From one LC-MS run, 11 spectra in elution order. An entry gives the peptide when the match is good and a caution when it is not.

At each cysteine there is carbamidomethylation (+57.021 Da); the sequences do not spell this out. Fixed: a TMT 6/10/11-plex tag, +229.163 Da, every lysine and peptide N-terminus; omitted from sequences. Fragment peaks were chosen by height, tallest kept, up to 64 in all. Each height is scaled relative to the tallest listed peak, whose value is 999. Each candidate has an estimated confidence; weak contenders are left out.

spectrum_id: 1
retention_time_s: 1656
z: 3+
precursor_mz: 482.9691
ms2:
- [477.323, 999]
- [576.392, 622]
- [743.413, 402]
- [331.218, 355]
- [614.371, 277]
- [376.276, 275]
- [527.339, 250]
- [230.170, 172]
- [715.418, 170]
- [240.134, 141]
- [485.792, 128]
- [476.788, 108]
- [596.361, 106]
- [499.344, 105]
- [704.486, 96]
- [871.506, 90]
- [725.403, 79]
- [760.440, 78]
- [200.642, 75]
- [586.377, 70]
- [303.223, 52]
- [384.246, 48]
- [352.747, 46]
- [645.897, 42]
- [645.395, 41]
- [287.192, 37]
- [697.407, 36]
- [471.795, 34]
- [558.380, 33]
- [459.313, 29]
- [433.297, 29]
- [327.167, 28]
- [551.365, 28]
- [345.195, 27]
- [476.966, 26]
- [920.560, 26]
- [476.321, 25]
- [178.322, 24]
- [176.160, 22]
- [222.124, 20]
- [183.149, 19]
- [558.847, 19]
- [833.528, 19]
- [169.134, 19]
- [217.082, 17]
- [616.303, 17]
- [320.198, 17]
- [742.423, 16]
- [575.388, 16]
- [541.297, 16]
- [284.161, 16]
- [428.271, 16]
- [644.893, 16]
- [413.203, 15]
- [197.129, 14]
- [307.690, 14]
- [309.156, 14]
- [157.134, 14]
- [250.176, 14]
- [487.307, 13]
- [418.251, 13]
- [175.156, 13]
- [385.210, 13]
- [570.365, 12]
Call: TGELQLVTK
Posterior probability: 35%
Peak identities: 230.170 (whole tag); 303.223 (a1); 331.218 (b1); 376.276 (y1); 459.313 (y2-H2O); 476.966 (precursor-H2O 3+); 477.323 (y2); 558.380 (y3-H2O); 558.847 (y8 2+); 576.392 (y3); 871.506 (b6)

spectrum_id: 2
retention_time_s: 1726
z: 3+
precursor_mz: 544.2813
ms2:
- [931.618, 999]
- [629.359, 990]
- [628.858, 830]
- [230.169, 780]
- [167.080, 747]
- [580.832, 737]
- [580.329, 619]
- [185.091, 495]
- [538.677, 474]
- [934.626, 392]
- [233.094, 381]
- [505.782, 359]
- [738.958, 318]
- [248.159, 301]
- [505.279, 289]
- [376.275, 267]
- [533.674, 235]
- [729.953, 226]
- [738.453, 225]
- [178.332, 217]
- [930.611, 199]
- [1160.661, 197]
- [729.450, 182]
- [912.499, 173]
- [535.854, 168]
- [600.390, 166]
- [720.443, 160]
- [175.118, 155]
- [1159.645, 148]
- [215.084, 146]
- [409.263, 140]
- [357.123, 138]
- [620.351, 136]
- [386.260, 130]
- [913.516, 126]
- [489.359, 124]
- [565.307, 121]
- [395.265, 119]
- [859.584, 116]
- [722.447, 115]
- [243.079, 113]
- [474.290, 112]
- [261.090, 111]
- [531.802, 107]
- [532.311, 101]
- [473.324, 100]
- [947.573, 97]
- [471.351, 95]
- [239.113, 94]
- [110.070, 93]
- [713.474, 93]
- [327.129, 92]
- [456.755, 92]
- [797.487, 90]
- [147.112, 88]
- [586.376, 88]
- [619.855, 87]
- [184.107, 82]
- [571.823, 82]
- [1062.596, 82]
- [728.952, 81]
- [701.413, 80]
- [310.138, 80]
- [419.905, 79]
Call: unassigned

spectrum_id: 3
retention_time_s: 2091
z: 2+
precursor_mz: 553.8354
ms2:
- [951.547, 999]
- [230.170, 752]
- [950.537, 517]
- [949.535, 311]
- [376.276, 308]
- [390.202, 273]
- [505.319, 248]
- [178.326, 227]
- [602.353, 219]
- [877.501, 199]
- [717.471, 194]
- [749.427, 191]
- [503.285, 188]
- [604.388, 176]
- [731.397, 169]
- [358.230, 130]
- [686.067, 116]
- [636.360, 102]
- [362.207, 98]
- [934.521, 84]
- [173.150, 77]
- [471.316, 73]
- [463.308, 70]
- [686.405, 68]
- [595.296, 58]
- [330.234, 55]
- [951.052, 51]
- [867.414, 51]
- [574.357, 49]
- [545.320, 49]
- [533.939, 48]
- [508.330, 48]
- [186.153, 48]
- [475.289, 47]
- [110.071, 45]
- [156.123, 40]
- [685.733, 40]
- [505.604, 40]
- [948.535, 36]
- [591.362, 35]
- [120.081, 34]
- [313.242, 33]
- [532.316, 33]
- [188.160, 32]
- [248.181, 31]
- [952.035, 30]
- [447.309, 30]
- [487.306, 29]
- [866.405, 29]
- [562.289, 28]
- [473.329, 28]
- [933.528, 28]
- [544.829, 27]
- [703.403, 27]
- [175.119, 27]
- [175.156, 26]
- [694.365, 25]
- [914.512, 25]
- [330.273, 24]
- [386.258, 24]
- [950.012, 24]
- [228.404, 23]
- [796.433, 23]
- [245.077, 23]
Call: unassigned

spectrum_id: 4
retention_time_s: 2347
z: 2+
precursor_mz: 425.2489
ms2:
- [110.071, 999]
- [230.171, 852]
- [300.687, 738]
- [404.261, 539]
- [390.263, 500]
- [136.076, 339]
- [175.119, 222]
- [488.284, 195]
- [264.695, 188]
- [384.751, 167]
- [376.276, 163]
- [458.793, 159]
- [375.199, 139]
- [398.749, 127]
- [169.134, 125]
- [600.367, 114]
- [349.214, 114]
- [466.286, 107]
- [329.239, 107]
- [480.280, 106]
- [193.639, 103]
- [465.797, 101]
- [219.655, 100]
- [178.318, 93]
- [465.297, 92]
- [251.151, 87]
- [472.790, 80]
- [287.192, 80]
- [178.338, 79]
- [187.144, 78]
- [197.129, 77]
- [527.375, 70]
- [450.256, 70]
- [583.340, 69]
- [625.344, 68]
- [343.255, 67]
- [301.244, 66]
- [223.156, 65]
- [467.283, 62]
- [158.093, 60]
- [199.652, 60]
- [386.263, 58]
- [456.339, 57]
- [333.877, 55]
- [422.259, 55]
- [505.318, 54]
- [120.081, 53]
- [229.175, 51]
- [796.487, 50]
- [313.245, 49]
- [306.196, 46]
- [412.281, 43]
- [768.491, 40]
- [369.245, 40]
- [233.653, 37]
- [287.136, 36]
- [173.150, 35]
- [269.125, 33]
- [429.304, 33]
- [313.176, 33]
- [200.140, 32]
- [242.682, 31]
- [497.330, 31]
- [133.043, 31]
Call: no confident match

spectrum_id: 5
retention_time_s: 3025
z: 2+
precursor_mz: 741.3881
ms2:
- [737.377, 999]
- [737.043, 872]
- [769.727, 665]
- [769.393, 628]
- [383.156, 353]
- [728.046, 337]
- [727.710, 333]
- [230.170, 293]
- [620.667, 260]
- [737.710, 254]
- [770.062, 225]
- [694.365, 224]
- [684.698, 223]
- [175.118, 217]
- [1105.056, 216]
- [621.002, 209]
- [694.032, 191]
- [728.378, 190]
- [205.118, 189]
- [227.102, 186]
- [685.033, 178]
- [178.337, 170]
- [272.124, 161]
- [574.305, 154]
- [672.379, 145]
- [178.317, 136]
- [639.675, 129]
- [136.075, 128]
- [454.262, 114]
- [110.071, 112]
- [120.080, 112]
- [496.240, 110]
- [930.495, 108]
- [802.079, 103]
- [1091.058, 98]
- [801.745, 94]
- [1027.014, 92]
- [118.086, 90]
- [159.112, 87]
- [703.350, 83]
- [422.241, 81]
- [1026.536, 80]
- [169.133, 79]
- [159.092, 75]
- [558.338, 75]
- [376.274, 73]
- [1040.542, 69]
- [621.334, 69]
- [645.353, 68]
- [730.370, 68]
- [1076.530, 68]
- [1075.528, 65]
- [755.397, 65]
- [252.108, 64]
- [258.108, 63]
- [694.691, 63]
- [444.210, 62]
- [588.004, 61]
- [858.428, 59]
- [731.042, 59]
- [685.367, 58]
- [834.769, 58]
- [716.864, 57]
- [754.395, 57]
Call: none found

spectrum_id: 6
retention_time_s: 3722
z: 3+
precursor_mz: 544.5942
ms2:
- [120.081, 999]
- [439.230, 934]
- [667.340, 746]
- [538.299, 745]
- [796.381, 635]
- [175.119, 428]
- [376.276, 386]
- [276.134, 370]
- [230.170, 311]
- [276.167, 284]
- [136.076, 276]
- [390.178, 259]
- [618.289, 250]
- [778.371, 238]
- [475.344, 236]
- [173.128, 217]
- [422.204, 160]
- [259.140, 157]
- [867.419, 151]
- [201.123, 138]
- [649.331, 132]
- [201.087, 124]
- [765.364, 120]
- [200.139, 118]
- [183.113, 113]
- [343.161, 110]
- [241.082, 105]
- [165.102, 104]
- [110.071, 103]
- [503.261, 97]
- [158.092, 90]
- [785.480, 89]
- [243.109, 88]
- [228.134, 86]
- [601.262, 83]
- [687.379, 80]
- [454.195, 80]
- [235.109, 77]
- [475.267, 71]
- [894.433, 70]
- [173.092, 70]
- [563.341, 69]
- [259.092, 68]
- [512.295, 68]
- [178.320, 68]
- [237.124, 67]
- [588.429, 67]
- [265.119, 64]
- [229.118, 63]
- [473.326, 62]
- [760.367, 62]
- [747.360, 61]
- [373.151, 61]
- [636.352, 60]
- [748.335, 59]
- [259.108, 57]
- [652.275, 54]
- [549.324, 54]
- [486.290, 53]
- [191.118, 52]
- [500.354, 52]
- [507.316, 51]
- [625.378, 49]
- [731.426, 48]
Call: not identified

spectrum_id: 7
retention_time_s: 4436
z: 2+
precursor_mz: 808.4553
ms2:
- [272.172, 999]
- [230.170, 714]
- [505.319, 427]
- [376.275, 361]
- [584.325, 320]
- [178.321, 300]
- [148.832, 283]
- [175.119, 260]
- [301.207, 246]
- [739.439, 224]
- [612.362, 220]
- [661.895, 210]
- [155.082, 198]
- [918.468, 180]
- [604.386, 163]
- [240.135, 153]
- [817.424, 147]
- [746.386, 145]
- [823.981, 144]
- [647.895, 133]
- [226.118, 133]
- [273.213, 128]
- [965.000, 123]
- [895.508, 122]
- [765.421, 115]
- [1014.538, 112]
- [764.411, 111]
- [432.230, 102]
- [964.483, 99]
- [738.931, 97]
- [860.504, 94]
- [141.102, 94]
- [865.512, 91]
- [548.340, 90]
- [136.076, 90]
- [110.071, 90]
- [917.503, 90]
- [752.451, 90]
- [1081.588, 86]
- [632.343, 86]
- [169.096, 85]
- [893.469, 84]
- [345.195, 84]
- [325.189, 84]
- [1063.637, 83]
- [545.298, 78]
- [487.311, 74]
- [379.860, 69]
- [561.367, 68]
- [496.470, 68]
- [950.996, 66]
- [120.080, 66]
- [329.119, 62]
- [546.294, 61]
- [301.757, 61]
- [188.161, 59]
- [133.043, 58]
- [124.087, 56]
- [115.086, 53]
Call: no reliable match

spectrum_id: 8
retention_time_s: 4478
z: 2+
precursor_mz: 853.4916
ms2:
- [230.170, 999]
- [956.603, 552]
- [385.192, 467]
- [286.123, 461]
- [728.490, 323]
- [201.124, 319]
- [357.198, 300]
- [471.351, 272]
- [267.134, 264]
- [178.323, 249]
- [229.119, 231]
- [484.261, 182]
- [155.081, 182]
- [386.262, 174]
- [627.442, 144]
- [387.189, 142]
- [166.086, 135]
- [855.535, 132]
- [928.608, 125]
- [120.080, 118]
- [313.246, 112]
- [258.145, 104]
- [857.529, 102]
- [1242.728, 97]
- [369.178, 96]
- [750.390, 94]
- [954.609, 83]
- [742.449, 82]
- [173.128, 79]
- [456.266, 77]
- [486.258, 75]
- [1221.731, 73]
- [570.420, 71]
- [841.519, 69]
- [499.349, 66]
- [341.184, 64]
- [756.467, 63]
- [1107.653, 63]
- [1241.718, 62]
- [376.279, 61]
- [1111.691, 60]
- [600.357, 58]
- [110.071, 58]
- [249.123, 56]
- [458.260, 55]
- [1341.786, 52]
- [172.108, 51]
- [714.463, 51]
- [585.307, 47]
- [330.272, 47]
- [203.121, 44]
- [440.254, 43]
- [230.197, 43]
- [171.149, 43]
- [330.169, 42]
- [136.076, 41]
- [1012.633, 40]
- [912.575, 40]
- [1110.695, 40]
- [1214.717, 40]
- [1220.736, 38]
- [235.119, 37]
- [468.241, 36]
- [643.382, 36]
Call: no confident match

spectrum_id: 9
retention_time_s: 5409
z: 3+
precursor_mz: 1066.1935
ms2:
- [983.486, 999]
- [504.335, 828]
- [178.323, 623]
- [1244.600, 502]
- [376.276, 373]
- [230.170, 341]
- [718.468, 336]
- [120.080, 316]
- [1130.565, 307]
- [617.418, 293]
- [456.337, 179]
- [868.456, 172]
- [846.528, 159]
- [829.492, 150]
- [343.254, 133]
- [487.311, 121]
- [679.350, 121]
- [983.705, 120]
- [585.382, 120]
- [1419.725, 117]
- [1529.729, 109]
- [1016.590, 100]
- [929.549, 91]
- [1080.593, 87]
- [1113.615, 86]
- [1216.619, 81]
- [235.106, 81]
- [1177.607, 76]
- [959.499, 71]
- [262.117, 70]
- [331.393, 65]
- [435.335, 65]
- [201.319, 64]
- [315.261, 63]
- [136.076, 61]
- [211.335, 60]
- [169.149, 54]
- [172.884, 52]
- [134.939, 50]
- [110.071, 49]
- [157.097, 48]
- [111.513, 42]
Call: none found

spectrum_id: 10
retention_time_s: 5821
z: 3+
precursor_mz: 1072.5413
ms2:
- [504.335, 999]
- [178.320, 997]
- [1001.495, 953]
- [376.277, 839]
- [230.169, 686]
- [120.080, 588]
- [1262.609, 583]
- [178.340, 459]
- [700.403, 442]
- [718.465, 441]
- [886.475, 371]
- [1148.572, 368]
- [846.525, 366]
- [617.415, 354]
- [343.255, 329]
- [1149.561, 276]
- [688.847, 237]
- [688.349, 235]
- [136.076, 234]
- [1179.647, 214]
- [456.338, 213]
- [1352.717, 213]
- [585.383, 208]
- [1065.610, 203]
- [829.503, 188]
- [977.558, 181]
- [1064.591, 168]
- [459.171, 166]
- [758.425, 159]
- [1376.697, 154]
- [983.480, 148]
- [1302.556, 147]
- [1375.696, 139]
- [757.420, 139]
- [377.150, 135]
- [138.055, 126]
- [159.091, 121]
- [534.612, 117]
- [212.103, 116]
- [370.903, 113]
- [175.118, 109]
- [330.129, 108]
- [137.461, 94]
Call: no confident match

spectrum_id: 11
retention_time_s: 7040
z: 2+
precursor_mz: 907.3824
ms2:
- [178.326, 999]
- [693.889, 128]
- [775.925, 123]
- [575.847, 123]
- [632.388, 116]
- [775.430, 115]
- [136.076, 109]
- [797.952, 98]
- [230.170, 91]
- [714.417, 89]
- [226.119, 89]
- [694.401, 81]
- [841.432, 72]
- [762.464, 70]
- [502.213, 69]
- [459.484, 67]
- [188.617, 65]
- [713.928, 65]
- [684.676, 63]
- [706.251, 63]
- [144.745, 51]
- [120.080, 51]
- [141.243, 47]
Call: unknown

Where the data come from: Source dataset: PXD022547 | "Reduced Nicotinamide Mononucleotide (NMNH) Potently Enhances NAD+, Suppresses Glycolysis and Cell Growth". The biological source of the sample is Homo sapiens. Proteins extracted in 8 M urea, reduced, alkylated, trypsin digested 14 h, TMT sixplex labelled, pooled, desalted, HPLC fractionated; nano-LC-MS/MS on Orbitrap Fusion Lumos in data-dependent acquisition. Experimental condition: material: cultured cells. Protease for the digest: trypsin. Instrument: Orbitrap Fusion Lumos (fragmentation by HCD).